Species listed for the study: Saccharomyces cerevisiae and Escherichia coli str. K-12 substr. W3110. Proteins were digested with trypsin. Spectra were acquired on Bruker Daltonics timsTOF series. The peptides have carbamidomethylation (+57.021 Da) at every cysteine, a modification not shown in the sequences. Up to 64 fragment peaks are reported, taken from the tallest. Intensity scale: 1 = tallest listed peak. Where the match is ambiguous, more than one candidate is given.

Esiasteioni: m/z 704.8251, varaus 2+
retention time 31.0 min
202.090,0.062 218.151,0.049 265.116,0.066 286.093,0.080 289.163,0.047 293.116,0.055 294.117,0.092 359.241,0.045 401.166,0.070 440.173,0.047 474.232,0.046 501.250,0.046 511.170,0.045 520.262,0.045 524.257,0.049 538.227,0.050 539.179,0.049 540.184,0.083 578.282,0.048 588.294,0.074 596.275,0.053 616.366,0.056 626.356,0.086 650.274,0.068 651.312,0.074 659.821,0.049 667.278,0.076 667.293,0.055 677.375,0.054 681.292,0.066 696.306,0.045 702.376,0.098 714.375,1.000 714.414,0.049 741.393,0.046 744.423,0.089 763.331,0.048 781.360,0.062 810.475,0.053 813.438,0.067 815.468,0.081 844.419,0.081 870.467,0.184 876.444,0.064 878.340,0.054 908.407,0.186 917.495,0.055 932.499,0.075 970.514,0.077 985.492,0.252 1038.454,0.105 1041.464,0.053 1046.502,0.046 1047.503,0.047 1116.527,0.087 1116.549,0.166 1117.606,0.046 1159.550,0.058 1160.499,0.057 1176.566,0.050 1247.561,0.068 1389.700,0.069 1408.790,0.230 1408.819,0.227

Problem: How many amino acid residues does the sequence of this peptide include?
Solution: 12 residues.

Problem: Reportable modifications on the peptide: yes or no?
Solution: No.

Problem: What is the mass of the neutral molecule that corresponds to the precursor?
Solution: Neutral mass = 2 × (m/z − 1.00728) = 1407.636 Da.

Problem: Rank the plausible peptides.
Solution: YEMDGVPEELAR (prob. 0.99)

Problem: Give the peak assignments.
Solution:
mz,ion
714.375,y6
985.492,y9
870.467,y8
1116.527,y10
813.438,y7
265.116,a2
293.116,b2
539.179,b4
359.241,y3
696.306,precursor-NH3^2